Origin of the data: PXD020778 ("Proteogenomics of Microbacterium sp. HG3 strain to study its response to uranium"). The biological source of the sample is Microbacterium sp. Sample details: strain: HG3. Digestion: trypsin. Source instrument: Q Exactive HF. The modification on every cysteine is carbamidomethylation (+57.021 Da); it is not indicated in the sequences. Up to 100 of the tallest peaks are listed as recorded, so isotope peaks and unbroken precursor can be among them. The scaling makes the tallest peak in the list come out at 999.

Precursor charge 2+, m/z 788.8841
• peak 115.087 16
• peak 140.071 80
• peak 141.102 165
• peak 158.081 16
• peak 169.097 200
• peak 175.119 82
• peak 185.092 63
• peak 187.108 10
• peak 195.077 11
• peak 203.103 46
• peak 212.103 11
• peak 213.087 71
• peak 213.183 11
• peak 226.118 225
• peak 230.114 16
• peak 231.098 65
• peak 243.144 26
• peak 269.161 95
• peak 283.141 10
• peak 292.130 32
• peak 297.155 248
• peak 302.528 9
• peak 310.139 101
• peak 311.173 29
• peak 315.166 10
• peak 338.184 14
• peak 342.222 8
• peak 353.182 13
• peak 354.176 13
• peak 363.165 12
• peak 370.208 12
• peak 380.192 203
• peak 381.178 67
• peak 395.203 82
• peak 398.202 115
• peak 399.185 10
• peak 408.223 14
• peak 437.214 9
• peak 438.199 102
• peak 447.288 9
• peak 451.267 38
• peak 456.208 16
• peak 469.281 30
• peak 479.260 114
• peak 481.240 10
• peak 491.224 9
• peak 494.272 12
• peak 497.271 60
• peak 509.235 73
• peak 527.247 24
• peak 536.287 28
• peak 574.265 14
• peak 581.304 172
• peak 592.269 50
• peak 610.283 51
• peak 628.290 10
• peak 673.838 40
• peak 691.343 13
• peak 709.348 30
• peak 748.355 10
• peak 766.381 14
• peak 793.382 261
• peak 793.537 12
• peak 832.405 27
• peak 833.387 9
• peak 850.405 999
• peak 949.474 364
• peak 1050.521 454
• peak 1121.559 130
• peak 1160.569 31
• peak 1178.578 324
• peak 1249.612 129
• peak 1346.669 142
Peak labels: y1 +R at 175.119; y2 +Y at 338.184; y3 +G at 395.203; y4 +V at 494.272; y5 +S at 581.304; y7 +PD at 793.382; y8 +G at 850.405; y9 +V at 949.474; y10 +T at 1050.521; y11 +A at 1121.559; y12 +G at 1178.578; y13 +A at 1249.612; y14 +P at 1346.669; y14^2 at 673.838; b2 +ET at 231.098; b4 +PA at 399.185; b5 +G at 456.208; b6 +A at 527.247; b7 +T at 628.290; y12-H2O at 1160.569; b2-H2O at 213.087; b3-H2O at 310.139; b4-H2O at 381.178; b5-H2O at 438.199; b6-H2O at 509.235; b7-H2O at 610.283; b8-H2O at 709.348; a2 at 203.103; internal PA-CO at 141.102; internal PA at 169.097; internal SV at 187.108; internal GAT-H2O at 212.103; internal PAG at 226.118; internal GAT at 230.114; internal PAGA at 297.155; internal PAGAT at 398.202; internal PAGATV at 497.271
Call: ETPAGATVGPDSVGYR
Est. probability: 99%
Modifications: none
Calculated monoisotopic mass: 1575.7529 Da
Explained intensity: 82%
Bond coverage: 13 of 15
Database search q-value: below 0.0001